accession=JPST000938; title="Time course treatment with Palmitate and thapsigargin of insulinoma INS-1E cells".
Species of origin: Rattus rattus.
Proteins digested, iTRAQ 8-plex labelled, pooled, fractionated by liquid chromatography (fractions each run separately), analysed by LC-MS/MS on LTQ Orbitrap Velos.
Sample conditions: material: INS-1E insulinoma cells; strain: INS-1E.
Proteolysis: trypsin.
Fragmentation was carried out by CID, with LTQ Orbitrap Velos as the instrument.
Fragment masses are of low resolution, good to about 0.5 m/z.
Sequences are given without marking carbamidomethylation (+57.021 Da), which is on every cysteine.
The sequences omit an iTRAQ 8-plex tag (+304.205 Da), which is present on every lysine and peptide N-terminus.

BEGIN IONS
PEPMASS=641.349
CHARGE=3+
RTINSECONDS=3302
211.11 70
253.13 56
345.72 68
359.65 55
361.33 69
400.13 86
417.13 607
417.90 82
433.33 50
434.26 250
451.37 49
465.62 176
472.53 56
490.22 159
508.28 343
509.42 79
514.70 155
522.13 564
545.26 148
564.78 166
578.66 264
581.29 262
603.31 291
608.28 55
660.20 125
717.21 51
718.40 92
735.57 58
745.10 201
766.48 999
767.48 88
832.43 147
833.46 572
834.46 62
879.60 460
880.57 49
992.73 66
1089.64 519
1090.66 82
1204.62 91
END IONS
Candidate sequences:
1. EFHDPLIYIESVR (99%)
Mods: only the fixed ones; Molecular formula: C82[13C]7H136N21[15N]O25; Calculated mass: 1921.0252 Da; Bonds covered: 10 of 12; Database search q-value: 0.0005; Protein match: Jumonji and AT-rich interaction domain containing 2 (Jarid2, A0ABK0M8H5); Protein positions: 611-623
Fragment assignments:
766.48: y6
417.13: b4^2
833.46: b4
522.13: b6^2
1089.64: y9
879.60: y7
603.31: y5
578.66: b7^2
581.29: b2
434.26: b1
745.10: y12^2
465.62: b5^2
490.22: y4
545.26: y9^2
660.20: b8^2
718.40: b3
1204.62: y10
767.48: y6 M+1
1090.66: y9 M+1
361.33: y3
992.73: y8
834.46: b4 M+1
359.65: b3^2
717.21: b9^2
880.57: y7 M+1